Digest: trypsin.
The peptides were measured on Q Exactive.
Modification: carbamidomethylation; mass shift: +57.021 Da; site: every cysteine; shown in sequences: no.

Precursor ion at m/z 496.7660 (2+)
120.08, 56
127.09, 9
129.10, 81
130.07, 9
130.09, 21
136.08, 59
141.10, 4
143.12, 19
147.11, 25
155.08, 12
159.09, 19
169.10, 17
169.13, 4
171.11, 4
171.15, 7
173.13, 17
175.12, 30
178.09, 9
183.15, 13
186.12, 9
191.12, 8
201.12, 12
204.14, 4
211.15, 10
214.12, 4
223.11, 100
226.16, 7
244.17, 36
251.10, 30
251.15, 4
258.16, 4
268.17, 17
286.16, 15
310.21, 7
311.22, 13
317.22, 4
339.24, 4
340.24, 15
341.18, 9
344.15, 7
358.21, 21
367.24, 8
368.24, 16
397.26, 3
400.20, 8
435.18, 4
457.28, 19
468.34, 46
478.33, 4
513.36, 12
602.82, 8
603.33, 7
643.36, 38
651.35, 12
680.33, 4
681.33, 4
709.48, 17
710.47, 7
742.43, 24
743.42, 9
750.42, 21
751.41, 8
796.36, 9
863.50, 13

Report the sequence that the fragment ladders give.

The precursor ion at m/z 496.7660 carries charge 2+, so its neutral mass is 991.517 Da.

y-ion series, C-terminus onward, starting at 19.018 (water plus a proton):
y1 147.11: +128.09 = K
y2 244.17: +97.06 = P
y3 358.21: +114.04 = N
y4 457.28: +99.07 = V
y5 643.36: +186.08 = W
y6 742.43: +99.07 = V
How far from the last y ion to MH+? 250.09 = tentatively S + Y, order unknown

The steps fix <gap 250.09>VWVNPK, where a mass stands for residues that they leave open.

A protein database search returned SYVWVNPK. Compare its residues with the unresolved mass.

SY weighs 250.095, for the gap of 250.09.
The whole peptide comes to 991.513 Da, against 991.517 measured.

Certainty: confident, 99%
What each peak is: y1 at 147.11, y2 at 244.17, y3 at 358.21, y4 at 457.28, y5 at 643.36, y6 at 742.43, b2 at 251.10, y1-H2O at 129.10, y1-NH3 at 130.09, y2-H2O at 226.16, y3-NH3 at 341.18, a2 at 223.11, int. WVN at 400.20, imm(Y) at 136.08, imm(W) at 159.09